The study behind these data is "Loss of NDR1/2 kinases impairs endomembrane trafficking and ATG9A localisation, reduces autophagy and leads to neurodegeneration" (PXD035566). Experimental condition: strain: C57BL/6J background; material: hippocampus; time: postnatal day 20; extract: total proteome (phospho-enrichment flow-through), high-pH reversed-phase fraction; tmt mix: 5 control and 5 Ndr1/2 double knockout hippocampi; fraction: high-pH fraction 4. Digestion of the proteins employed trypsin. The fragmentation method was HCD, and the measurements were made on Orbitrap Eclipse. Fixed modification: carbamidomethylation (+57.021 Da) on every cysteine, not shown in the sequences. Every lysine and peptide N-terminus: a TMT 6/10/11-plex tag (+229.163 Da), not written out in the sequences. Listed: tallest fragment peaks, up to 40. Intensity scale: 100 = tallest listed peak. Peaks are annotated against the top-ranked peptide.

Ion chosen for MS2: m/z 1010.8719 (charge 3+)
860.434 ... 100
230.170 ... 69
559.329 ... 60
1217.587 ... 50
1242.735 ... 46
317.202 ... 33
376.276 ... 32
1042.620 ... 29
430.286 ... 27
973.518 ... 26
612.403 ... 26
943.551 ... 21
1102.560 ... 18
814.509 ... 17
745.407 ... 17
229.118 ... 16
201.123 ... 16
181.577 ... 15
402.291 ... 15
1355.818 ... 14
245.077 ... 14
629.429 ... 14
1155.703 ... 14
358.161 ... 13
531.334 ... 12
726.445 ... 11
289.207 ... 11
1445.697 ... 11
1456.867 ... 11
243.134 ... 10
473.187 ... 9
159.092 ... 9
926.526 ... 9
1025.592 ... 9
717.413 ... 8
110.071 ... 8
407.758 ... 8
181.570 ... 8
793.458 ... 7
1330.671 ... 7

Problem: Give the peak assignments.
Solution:
- 376.276: y1 +K
- 629.429: y3 +PR
- 814.509: y5 +AN
- 407.758: y5(2+)
- 943.551: y6 +E
- 1042.620: y7 +V
- 1155.703: y8 +I
- 1242.735: y9 +S
- 1355.818: y10 +I
- 1456.867: y11 +T
- 793.458: y12(2+) +E
- 317.202: b1 +S
- 430.286: b2 +I
- 559.329: b3 +E
- 745.407: b4 +W
- 860.434: b5 +D
- 973.518: b6 +L
- 1102.560: b7 +E
- 1217.587: b8 +D
- 1330.671: b9 +L
- 1445.697: b10 +D
- 612.403: y3-NH3
- 726.445: y4-NH3
- 926.526: y6-NH3
- 1025.592: y7-NH3
- 289.207: a1
- 402.291: a2
- 531.334: a3
- 717.413: a4
- 201.123: IS internal
- 229.118: DL internal
- 243.134: IE internal
- 245.077: ED internal
- 358.161: DLE internal
- 473.187: DLED internal
- 159.092: imm. W
- 230.170: intact tag

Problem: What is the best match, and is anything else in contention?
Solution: SIEWDLEDLDETISIVEANPRK
Chance of being right: 0.99

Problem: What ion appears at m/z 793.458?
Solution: m/z 793.458 = y12(2+); the last 12 residues (ETISIVEANPRK), charge 2+.

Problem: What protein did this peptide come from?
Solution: Syntaxin-6 (Stx6, Q9JKK1), residues 56 to 77.

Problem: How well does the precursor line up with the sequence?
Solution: We calculate m/z 1010.8727, so the error is -0.8 ppm.